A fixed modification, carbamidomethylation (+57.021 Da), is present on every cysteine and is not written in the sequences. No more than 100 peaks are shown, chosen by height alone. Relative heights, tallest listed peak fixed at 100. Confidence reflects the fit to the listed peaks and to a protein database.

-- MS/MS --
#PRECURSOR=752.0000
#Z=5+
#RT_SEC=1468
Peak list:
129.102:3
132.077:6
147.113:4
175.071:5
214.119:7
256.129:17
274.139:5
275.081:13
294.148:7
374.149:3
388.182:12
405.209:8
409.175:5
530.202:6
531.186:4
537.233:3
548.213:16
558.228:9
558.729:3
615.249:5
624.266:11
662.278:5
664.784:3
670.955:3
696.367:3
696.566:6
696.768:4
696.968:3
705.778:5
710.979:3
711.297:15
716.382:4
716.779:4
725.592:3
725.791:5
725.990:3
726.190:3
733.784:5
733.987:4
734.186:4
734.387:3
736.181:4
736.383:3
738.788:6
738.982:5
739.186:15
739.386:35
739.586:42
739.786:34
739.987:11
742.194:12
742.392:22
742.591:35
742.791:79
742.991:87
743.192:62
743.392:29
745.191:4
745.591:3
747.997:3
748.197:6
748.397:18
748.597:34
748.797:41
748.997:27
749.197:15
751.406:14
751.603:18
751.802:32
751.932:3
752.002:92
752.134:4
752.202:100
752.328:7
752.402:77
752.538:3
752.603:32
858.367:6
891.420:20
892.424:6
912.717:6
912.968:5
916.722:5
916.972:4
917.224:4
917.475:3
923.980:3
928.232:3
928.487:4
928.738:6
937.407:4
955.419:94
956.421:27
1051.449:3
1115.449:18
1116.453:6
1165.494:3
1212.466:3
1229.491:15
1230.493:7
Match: HKEKRKILTTEGRNALIHKSSVNCPFSSQDM[Oxidation]K
ID confidence: fairly high
Lower-ranked matches: nothing close
Modified residues: oxidation on M31; Calculated mass: 3754.9359 Da; Mass error: +7.4 ppm; Share of listed intensity explained: 29%; Backbone bonds with an ion: 11 of 31; Protein match: ATP-dependent RNA helicase A (DHX9, Q08211); Position in protein: 1006-1037; Species: Homo sapiens; Measured neutral mass: 3754.964 Da
Peak identities:
y1-18 129.102
y1 147.113
int SSV-18 256.129
int SSV 274.139
y2 294.148
int VNC 374.149
int SSVN 388.182
y3 409.175
y4 537.233
y9^2+ 558.228
y9^2+ isotope 558.729
y10^2+ 615.249
y5 624.266
int PFSSQD 662.278
y11^2+ 664.784
y6 711.297
precursor-18^5+ 748.397
precursor-18^5+ isotope 748.597
precursor-18^5+ 2nd isotope 748.797
precursor-18^5+ 3rd isotope 748.997
y7 858.367
y8-64 891.420
y8-64 isotope 892.424
y8-18 937.407
y8 955.419
y8 isotope 956.421
y9-64 1051.449
y9 1115.449
y9 isotope 1116.453
y10-64 1165.494
y10-17 1212.466
y10 1229.491
y10 isotope 1230.493

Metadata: organism=Homo sapiens. Conditions of this sample: strain: HEK293; material: cells; method: SILAC labelling; fraction: 06. Fragmentation used: HCD.